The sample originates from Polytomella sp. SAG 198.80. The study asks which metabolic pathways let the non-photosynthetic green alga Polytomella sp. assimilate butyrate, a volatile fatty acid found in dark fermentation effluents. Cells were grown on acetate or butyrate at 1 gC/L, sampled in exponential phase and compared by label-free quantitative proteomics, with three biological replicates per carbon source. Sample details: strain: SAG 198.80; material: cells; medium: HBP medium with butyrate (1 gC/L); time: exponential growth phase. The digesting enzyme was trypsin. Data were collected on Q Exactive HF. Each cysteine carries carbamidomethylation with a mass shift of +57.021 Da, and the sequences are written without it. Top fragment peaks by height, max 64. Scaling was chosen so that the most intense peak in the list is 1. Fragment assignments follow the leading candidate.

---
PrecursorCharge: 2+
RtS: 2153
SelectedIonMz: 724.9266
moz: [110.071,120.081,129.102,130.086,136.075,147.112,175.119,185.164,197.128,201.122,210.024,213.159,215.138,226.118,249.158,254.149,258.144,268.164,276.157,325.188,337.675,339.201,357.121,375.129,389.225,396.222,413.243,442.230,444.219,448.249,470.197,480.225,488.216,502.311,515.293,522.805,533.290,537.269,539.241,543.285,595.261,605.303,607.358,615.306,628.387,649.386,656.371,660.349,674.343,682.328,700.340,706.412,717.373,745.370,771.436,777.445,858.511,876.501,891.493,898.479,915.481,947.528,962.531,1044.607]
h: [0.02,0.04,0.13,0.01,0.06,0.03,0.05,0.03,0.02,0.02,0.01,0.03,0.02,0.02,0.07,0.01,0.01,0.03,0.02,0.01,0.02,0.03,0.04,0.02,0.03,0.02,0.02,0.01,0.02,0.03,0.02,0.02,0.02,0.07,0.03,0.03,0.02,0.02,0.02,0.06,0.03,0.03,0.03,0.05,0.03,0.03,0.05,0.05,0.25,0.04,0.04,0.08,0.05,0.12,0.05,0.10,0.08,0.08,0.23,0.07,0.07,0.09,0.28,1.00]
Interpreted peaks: 120.081 -> imm(F) | 129.102 -> y1-H2O | 130.086 -> y1-NH3 | 136.075 -> imm(Y) | 147.112 -> y1 | 249.158 -> a2 | 258.144 -> y2-H2O | 268.164 -> int(PAV) | 276.157 -> y2 | 339.201 -> int(PAVA) | 389.225 -> y7^2 | 396.222 -> int(PAVAG) | 522.805 -> y10^2 | 649.386 -> y5 | 706.412 -> y6 | 777.445 -> y7 | 858.511 -> y8-H2O | 947.528 -> b9 | 1044.607 -> y10
Best hit: YLKPAVAGFLLEK
Probability: 0.99
Alternative assignments: none found
Formula: C71H113N15O17; Theoretical neutral mass: 1447.8439 Da; Mass error: -3.6 ppm; Matched intensity: 46%; Bonds covered: 7 of 12; Protein match: Phosphoglycerate kinase (A6XGS2); Location: 202-214; Measured neutral mass: 1447.839 Da; Order taken from the database: Y1-K3, P4-V6